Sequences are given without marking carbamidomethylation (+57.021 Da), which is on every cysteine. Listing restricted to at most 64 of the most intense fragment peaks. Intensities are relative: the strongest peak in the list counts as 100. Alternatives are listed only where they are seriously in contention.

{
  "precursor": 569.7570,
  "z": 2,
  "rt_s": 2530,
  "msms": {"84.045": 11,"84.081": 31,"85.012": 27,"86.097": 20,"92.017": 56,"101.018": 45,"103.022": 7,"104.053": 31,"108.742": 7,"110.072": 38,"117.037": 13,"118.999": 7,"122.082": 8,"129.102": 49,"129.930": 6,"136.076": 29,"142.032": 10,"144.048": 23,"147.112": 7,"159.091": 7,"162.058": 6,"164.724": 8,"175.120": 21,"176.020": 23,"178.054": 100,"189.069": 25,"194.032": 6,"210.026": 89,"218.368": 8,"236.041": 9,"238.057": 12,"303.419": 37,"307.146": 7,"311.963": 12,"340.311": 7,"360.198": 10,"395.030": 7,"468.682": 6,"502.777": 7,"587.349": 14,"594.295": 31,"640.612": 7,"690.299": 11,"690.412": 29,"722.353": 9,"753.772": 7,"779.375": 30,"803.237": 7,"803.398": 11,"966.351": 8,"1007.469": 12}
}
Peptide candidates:
1. MGGNGGASFGQR (confidence 99%)
Calculated monoisotopic mass: 1137.4985 Da
Precursor error: +0.8 ppm
Share of listed intensity explained: 18%
Cleavages seen: 7 of 11
From protein: Uncharacterized protein, isoform A (Dvir\GJ24112, B4M0T4)
Residues: 608-619
Measured neutral mass: 1137.499 Da
Stretches of unproven order: G3-N4, G6-A7, S8-F9, G10-Q11
Annotation: 84.045 -> imm. Q-NH3 | 104.053 -> imm. M | 175.120 -> y1 | 189.069 -> b2 | 360.198 -> y3 | 594.295 -> y5 | 722.353 -> y7 | 779.375 -> y8 | 1007.469 -> y11

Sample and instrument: Sample source (organism): Drosophila virilis. Sample conditions: treatment: FLAG pull-down of MSL2vir-FLAG; extract: anti-FLAG affinity purification, on-bead tryptic digest. Digestion was done with trypsin. The instrument in this experiment was Q Exactive HF; ions were fragmented by HCD.